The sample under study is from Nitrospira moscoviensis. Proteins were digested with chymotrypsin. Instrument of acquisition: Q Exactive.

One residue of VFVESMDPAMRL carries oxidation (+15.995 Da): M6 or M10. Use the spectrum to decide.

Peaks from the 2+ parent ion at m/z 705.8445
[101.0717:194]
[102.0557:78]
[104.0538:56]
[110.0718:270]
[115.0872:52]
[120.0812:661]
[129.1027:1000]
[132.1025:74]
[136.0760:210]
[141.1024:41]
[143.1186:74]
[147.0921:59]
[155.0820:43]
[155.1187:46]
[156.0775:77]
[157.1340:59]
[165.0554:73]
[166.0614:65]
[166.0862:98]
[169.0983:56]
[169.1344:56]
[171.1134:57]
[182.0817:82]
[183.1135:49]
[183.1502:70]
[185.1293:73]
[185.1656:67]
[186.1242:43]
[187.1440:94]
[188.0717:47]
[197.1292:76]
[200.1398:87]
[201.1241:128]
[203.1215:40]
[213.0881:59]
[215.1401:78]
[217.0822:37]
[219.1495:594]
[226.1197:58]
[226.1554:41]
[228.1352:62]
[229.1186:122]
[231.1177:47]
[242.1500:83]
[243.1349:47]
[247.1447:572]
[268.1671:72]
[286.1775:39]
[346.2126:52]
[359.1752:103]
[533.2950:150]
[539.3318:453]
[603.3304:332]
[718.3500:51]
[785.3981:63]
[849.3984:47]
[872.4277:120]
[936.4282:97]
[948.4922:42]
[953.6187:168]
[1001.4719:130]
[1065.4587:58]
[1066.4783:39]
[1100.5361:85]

Judged by y5 at 603.3304 and y6 at 718.3500, the fit is to M10 and not to M6. Localized to M10: VFVESMDPAM(+15.99)RL.

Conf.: high
Matched peaks: imm E at 102.06, imm M at 104.05, imm F at 120.08, y1 at 132.10, a2 at 219.15, b2 at 247.14, b3 at 346.21, y5-64 at 539.33, y5 at 603.33, y6 at 718.35, y7-64 at 785.40, y7 at 849.40, y8-64 at 872.43, y8 at 936.43, y9-64 at 1001.47, y9 at 1065.46, y10-64 at 1100.54